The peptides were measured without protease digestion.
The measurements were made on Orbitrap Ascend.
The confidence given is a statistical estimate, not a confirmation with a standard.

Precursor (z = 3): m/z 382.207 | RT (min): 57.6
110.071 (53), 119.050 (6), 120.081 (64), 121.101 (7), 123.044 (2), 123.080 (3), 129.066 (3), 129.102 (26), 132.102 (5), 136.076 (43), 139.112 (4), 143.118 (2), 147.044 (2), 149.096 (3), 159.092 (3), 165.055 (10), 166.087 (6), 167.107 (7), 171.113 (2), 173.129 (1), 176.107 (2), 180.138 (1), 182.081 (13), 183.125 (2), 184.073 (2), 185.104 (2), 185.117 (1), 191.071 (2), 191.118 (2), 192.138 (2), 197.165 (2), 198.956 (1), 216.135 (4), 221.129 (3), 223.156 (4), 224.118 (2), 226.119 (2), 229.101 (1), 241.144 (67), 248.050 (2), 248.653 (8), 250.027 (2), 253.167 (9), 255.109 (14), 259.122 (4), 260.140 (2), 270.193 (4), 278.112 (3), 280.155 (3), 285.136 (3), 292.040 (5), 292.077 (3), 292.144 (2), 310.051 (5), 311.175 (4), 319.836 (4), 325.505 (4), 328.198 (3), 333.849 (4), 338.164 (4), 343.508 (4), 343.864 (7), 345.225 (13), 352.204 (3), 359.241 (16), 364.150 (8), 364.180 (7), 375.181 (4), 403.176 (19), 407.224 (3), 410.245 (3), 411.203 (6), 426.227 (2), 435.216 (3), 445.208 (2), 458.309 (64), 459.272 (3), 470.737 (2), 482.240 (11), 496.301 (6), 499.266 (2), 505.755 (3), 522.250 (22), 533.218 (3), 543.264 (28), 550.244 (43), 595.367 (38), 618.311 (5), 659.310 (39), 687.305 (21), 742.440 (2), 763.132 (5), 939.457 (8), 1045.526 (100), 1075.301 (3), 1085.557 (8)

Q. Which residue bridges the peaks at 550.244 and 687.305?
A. Spacing 137.061 -> histidine (H), residue mass 137.059.

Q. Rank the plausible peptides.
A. {"DRMFHIRAV": "99%"}

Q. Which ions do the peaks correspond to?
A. 110.071 = Imm-H | 120.081 = Imm-F | 171.113 = y2-H2O | 255.109 = b2-NH3 | 328.198 = y3-NH3 | 343.864 = y8 3+ | 345.225 = y3 | 375.181 = a3 | 403.176 = b3 | 435.216 = RMF internal | 458.309 = y4 | 505.755 = b8-NH3 2+ | 522.250 = a4 | 533.218 = b4-NH3 | 550.244 = b4 | 595.367 = y5 | 659.310 = a5 | 687.305 = b5 | 742.440 = y6 | 939.457 = b7-NH3